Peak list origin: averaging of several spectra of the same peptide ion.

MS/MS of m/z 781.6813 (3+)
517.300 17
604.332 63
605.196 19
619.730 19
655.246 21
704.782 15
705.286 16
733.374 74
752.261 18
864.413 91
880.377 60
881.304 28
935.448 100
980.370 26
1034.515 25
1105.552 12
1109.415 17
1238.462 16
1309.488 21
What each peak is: 517.300 is y4, 604.332 is y5, 733.374 is y6, 864.413 is y7, 935.448 is y8, 1034.515 is y9, 1105.552 is y10, 605.196 is b6, 752.261 is b7, 881.304 is b8, 980.370 is b9, 1109.415 is b10, 1238.462 is b11, 1309.488 is b12
Best hit: SSDGEEFEVEEAVAMESQTIR
P(correct): 0.99
Close rivals: none
Formula: C96H151N25O41S; Monoisotopic mass: 2342.0220 Da; Order not fixed by the main ion series: S1-E6, Q18-R21

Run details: Species of origin: Zea mays. The experiment used CID for fragmentation.